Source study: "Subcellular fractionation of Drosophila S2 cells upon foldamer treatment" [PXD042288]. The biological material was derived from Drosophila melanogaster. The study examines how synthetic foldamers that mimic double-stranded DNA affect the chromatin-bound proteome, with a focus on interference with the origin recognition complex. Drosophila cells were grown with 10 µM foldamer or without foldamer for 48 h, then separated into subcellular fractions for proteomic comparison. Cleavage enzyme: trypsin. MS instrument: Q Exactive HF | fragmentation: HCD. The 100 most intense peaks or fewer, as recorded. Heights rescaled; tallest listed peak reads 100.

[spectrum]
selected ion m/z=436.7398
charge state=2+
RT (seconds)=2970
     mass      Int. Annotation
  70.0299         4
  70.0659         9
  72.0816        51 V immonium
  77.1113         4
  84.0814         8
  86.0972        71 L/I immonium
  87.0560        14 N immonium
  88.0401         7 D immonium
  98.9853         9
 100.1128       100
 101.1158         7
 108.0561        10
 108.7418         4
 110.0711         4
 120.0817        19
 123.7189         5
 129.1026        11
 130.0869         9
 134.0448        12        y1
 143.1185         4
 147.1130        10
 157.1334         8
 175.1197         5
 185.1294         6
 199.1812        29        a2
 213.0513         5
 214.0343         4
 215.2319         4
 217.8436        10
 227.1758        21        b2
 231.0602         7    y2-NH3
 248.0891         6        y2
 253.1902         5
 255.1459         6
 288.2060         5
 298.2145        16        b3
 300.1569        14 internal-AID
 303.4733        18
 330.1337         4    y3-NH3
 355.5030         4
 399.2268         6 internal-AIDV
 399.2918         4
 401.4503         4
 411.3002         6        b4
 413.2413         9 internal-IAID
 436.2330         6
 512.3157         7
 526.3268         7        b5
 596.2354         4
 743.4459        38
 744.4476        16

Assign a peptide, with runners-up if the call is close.
IIAIDVND
Chance of being right: 99%

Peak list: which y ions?
y1 and y2.